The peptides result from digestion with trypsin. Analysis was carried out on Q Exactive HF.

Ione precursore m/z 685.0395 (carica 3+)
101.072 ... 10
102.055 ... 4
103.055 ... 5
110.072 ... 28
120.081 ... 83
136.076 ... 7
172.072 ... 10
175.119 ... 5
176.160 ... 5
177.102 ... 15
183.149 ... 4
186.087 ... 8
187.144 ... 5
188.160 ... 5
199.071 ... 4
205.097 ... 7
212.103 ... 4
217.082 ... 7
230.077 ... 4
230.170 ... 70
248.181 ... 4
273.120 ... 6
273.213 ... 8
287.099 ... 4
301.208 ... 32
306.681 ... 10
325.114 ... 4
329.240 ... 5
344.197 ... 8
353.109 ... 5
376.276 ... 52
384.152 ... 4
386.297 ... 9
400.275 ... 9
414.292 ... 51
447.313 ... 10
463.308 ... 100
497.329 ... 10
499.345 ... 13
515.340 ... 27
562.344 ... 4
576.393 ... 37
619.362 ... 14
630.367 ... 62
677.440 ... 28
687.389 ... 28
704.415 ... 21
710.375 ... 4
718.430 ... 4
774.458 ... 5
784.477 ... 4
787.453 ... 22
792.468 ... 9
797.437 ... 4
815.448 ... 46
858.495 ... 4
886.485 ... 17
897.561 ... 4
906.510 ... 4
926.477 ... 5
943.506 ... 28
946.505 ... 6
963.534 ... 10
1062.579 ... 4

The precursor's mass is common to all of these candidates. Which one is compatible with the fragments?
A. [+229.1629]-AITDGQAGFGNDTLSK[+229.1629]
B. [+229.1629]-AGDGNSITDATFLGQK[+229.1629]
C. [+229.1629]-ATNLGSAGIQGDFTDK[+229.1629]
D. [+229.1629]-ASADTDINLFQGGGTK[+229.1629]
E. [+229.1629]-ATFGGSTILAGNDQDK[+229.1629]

Candidate A: [+229.1629]-AITDGQAGFGNDTLSK[+229.1629]. In terms of matched b and y ions, the counts are 15 for A, 2 for B, 2 for C, 2 for D and 3 for E.

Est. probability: 99%
Identified fragments:
mz,ion
463.31,y2
120.08,immonium F
230.17,cleaved tag
630.37,b4
376.28,y1
414.29,b2
815.45,b6
576.39,y3
301.21,b1
677.44,y4
687.39,b5
943.51,b8
515.34,b3
787.45,a6
886.49,b7
177.10,int(GF-28)
497.33,b3-18
101.07,immonium Q
963.53,y7
172.07,int(GN)
792.47,y5
386.30,a2
273.21,a1
186.09,int(GQ)
205.10,int(GF)
217.08,int(TD)
946.51,y7-17
926.48,b8-17
774.46,y5-18
797.44,b6-18
287.10,int(GND)
858.50,a7
906.51,y6
230.08,int(ND)
199.07,int(TD-18)